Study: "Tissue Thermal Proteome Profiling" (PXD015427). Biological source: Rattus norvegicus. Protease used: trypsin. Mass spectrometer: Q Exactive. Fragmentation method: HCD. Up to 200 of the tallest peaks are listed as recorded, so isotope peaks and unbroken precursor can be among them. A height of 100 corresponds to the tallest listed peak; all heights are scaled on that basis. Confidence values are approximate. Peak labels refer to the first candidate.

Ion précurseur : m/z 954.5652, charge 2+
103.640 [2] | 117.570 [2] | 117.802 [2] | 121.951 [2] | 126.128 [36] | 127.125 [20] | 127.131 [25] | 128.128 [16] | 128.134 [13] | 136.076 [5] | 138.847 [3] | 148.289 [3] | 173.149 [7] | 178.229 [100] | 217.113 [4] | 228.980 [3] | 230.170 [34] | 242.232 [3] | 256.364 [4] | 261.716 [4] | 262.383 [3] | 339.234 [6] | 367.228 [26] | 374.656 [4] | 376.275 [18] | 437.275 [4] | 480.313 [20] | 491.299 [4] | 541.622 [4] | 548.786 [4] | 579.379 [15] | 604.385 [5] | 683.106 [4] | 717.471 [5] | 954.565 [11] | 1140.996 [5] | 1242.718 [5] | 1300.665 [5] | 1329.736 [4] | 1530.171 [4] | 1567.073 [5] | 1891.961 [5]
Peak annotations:
| m/z | ion |
|---|---|
| 376.275 | y1 |
| 491.299 | y2 |
| 604.385 | y3 |
| 717.471 | y4 |
| 1242.718 | y9 |
| 1329.736 | y10 |
| 367.228 | b1 |
| 480.313 | b2 |
| 579.379 | b3 |
| 339.234 | a1 |
| 954.565 | p^2 |
| 230.170 | intact tag |
| 126.128 | reporter ion |
| 127.125 | reporter ion |
| 127.131 | reporter ion |
| 128.128 | reporter ion |
| 128.134 | reporter ion |
Peptide: [TMT6plex]-HLVSPEALDLLDK[TMT6plex]
Confidence in the match: high, 99%
PTMs: a TMT 6/10/11-plex tag on the N-terminus and a TMT 6/10/11-plex tag on K13; Molecular formula: C81[13C]8H148N18[15N]2O25; Calculated mass: 1907.1134 Da; Precursor mass error: +1.3 ppm; Organism: Rattus norvegicus